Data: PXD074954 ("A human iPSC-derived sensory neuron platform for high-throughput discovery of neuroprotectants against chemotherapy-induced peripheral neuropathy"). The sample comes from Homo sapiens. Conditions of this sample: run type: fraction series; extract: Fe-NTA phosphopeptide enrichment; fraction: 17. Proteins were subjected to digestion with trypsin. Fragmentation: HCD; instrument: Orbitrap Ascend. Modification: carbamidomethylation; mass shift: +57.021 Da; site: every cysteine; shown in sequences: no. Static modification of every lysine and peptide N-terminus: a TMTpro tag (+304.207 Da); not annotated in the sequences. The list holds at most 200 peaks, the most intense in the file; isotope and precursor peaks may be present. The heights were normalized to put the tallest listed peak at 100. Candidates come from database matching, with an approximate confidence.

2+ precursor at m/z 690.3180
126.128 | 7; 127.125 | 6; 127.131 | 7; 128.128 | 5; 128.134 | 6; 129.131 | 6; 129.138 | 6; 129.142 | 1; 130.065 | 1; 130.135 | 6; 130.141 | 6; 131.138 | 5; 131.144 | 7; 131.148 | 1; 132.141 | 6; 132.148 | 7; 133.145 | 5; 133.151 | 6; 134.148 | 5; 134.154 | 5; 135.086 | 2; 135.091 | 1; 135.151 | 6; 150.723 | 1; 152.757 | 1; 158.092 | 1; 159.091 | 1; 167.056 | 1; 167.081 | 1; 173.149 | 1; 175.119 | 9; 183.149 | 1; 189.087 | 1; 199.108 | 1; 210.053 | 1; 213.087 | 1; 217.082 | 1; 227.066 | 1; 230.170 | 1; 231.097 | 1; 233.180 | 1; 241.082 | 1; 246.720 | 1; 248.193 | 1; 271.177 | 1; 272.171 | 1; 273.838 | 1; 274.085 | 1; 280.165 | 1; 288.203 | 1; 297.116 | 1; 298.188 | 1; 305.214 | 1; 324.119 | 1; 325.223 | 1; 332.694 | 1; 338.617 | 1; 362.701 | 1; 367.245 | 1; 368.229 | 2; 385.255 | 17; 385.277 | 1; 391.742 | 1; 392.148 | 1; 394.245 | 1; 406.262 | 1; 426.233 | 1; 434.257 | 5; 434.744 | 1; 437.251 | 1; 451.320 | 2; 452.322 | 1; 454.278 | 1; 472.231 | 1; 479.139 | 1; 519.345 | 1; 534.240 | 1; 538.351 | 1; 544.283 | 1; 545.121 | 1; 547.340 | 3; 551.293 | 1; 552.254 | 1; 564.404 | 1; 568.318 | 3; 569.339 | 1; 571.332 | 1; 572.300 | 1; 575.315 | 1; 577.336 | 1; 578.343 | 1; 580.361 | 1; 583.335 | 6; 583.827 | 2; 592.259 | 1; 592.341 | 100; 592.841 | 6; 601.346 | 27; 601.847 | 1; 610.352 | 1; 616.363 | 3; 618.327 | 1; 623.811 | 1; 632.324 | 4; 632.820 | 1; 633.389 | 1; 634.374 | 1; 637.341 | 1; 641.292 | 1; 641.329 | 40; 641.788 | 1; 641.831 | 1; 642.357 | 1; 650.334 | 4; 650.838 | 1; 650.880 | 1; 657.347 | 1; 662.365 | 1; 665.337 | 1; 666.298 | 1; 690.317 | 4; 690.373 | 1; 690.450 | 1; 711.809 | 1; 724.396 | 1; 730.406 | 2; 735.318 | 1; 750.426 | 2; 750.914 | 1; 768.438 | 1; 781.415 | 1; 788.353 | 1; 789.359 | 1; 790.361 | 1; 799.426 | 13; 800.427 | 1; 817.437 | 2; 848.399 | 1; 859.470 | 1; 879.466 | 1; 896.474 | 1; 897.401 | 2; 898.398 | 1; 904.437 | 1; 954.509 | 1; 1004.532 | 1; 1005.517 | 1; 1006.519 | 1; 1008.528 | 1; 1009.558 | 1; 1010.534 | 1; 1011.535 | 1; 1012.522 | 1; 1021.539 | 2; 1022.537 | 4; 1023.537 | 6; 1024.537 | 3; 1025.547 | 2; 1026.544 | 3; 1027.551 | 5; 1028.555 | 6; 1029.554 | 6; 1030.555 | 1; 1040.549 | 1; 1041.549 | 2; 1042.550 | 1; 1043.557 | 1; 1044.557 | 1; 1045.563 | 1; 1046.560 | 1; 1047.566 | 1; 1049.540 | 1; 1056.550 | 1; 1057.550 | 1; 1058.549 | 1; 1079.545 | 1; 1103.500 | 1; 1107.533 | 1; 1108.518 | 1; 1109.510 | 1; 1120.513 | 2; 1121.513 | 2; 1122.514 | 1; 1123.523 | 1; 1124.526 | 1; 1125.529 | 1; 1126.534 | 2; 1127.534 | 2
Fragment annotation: y1+ = 175.119, y2+ = 288.203, y3+ = 385.255, y4+ = 552.254, y5+ = 666.298, b1+ = 434.257, b2+ = 547.340, y1-NH3+ = 158.092, y2-NH3+ = 271.177, y3-H2O+ = 367.245, y3-NH3+ = 368.229, y4-H3PO4+ = 454.278, y4-H2O+ = 534.240, y5-H3PO4+ = 568.318, y6-H3PO4+ = 735.318, y7-H3PO4+ = 848.399, b3-H3PO4+ = 616.363, b4-H3PO4+ = 730.406, b5-H3PO4+ = 897.401, b7-H3PO4+ = 1107.533, a1+ = 406.262, a2+ = 519.345, prec-H3PO4++ = 641.329, prec++ = 690.317, intact tag = 305.214, tag reporter = 126.128, tag reporter = 127.125, tag reporter = 127.131, tag reporter = 128.128, tag reporter = 128.134, tag reporter = 129.131, tag reporter = 129.138, tag reporter = 129.142, tag reporter = 130.135, tag reporter = 130.141, tag reporter = 131.138, tag reporter = 131.144, tag reporter = 131.148, tag reporter = 132.141, tag reporter = 132.148, tag reporter = 133.145, tag reporter = 133.151, tag reporter = 134.148, tag reporter = 134.154, tag reporter = 135.151, prec-H3PO4++ M+1 = 641.831, b5-H3PO4+ M+1 = 898.398
First choice: ELS[Phospho]NS[Phospho]PLR
Assignment confidence: confident, 99%
Formula: C46[13C]7H93N13[15N]2O23P2 | Mass error: -0.4 ppm | Explained intensity: 43% | Cleavages seen: 7 of 7 | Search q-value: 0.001 | Neutral mass: 1378.621 Da | Residues the ladder does not order: none